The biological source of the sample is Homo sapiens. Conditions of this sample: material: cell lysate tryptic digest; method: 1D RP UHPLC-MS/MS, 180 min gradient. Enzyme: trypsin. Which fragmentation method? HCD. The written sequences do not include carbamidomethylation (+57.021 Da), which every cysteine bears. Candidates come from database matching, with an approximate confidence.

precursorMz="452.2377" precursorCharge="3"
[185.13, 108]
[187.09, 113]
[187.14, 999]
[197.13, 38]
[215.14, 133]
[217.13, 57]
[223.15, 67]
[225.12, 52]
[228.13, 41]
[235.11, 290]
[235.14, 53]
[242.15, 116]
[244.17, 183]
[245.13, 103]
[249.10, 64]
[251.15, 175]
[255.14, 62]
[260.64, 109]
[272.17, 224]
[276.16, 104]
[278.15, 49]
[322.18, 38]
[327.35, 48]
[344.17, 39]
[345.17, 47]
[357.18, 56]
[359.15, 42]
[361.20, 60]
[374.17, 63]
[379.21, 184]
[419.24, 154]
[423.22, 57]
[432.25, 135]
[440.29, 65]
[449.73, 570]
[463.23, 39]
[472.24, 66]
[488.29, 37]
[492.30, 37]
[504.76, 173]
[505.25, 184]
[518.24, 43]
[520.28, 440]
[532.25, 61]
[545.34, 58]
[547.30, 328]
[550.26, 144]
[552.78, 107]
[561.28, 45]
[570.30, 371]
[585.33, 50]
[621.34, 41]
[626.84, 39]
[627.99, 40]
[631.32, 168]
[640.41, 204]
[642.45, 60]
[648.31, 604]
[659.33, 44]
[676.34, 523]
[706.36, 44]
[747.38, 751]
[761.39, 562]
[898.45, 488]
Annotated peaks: 187.14 = a(2), 197.13 = b(2)-H2O, 215.14 = b(2), 223.15 = internal HL-CO, 242.15 = internal LQ, 251.15 = internal HL, 344.17 = y(2)-NH3, 361.20 = y(2), 379.21 = internal LQH, 449.73 = y(7)++, 504.76 = y(8)-H2O++, 505.25 = y(8)-NH3++, 561.28 = y(4), 570.30 = y(9)++, 626.84 = y(10)++, 648.31 = y(5), 761.39 = y(6), 898.45 = y(7)
Top hit: TILQHLSEAWR at M+1
Probability correct: 0.90
Alternative assignments: nothing close
Cleavages seen: 7 of 10
Protein match: Pre-mRNA-processing-splicing factor 8 (PRPF8, Q6P2Q9)
Protein positions: 708-718
Protein's organism: Homo sapiens
Observed mass: 1353.691 Da (M+1 peak)
Order taken from the database: L3-Q4, E8-A9, W10-R11